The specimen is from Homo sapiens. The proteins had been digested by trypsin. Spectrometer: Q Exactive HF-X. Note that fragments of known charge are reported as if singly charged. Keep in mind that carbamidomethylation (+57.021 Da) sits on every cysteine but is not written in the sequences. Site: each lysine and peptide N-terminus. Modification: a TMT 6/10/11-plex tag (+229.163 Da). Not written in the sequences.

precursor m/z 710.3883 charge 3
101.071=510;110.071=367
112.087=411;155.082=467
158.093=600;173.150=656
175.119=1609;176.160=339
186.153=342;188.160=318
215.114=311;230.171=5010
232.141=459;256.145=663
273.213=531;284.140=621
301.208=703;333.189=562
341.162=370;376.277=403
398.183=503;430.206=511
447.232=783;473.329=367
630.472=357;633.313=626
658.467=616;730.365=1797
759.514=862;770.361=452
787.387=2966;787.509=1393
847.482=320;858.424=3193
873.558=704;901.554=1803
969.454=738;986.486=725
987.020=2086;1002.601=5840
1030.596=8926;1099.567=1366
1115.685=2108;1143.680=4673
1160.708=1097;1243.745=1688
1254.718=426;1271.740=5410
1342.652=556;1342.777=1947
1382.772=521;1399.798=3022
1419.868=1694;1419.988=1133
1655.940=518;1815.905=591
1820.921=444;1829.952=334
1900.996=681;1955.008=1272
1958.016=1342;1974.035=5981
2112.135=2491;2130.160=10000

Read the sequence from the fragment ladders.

For the precursor at m/z 710.3883 in charge state 3+, the neutral mass is 2128.143 Da.

Stepping through the y ions from the C-terminus, beginning from water plus a proton (19.018):
y1 175.119: +156.101 = R
y2 232.141: +57.022 = G
y3 333.189: +101.048 = T
y4 447.232: +114.043 = N
y5 633.313: +186.081 = W
y6 730.365: +97.052 = P
y7 787.387: +57.022 = G
y8 858.424: +71.037 = A
y9 986.486: +128.062 = Q
y10 1099.567: +113.081 = L/I
y12 1342.652: +243.085 = a gap that fits D + Q, or E + N, or G + W (order open)
Difference between MH+ and the last y ion: 786.50 = a stretch that the mass alone does not identify

b ladder from the N-terminus, baseline proton = 1.007:
b1 301.208: +300.201 = A with the terminal +229.16
b2 658.467: +357.259 = K(+229.16)
b3 787.509: +129.042 = E
b4 901.554: +114.045 = N
b5 1030.596: +129.042 = E
b6 1143.680: +113.084 = L/I
b7 1271.740: +128.060 = Q
b8 1342.777: +71.037 = A
b9 1399.798: +57.021 = G

The peptide comes out as AKENELQAGPWNTGR, calculated mass 2128.143 Da. Telling L from I takes more than these masses.

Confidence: confident
What each peak is: 175.119 is y1, 232.141 is y2, 333.189 is y3, 447.232 is y4, 633.313 is y5, 730.365 is y6, 787.387 is y7, 858.424 is y8, 986.486 is y9, 1099.567 is y10, 1342.652 is y12, 301.208 is b1, 658.467 is b2, 787.509 is b3, 901.554 is b4, 1030.596 is b5, 1143.680 is b6, 1271.740 is b7, 1342.777 is b8, 1399.798 is b9, 158.093 is y1-NH3, 215.114 is y2-NH3, 430.206 is y4-NH3, 770.361 is y7-NH3, 969.454 is y9-NH3, 1254.718 is b7-NH3, 1382.772 is b9-NH3, 273.213 is a1, 630.472 is a2, 759.514 is a3, 873.558 is a4, 1002.601 is a5, 1115.685 is a6, 1243.745 is a7, 155.082 is int(GP), 256.145 is int(PW-CO), 284.140 is int(PW), 341.162 is int(GPW), 398.183 is int(PWN), 101.071 is immonium Q, 112.087 is immonium R-NH3, 230.171 is tag ion